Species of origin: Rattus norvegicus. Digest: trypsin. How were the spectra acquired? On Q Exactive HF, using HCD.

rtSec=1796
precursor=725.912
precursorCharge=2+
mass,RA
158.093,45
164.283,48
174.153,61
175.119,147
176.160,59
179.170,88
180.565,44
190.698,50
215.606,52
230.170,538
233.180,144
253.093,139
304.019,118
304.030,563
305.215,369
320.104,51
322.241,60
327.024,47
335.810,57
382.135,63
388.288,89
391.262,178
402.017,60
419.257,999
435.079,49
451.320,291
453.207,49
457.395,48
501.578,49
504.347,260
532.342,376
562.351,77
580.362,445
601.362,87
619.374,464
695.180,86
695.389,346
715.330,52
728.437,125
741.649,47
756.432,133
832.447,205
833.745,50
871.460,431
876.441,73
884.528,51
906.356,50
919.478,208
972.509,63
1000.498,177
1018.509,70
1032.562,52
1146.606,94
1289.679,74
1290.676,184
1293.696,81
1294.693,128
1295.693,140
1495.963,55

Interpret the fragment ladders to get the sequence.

For the precursor at m/z 725.912 in charge state 2+, the neutral mass is 1449.809 Da.

y series, C-terminal end first, starting from the mass of water plus a proton (19.018):
y1 451.320: +432.302 = K(+304.21)
y2 580.362: +129.042 = E
y3 695.389: +115.027 = D
y4 832.447: +137.058 = H
y5 919.478: +87.031 = S
y6 1032.562: +113.084 = L/I
Gap between the last y ion and the whole peptide (MH+): 418.25 = N with the terminal +304.21

The b ions, taken from the N-terminus, build up from a proton (1.007):
b1 419.257: +418.250 = N with the terminal +304.21
b2 532.342: +113.085 = L/I
b3 619.374: +87.032 = S
b4 756.432: +137.058 = H
b5 871.460: +115.028 = D
b6 1000.498: +129.038 = E
Beyond the last b ion, up to the whole peptide (MH+, less water): 432.31 = K(+304.21)

It matches [TMTpro]-NLSHDEK[TMTpro], which is 1449.807 Da by calculation. Note that the steps do not separate L from I.

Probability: 99%
Fragment assignments: 451.320 -> y1, 580.362 -> y2, 695.389 -> y3, 832.447 -> y4, 919.478 -> y5, 1032.562 -> y6, 419.257 -> b1, 532.342 -> b2, 619.374 -> b3, 756.432 -> b4, 871.460 -> b5, 1000.498 -> b6, 562.351 -> y2-H2O, 601.362 -> b3-H2O, 391.262 -> a1, 504.347 -> a2, 728.437 -> a4, 972.509 -> a6, 253.093 -> internal-HD, 382.135 -> internal-HDE, 453.207 -> internal-LSHD, 305.215 -> intact tag